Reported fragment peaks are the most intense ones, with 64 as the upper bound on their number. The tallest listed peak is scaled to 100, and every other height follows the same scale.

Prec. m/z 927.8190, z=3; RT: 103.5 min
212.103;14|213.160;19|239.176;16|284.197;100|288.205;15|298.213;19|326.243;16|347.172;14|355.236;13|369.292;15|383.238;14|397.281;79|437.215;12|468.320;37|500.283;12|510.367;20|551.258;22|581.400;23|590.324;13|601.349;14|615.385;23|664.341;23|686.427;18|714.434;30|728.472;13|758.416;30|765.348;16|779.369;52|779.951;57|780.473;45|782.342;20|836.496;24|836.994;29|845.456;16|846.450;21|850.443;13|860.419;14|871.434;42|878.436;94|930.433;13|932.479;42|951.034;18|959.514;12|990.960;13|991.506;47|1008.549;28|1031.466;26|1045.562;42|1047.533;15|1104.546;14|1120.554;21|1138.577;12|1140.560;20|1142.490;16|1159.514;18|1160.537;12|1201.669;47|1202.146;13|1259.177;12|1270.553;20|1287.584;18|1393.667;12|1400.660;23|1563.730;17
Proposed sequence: no peptide assigned
Observed mass: 2780.435 Da

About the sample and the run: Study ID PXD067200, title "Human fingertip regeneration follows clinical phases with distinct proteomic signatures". The biological source of the sample is Homo sapiens. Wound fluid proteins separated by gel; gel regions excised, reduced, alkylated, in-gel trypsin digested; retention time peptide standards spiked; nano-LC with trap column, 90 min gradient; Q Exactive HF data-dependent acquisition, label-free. Recorded for this sample: material: wound fluid; clinical group: fingertip amputation wound; treatment: silicone finger cap. Peptides were generated by digestion with trypsin. Acquired on Q Exactive HF.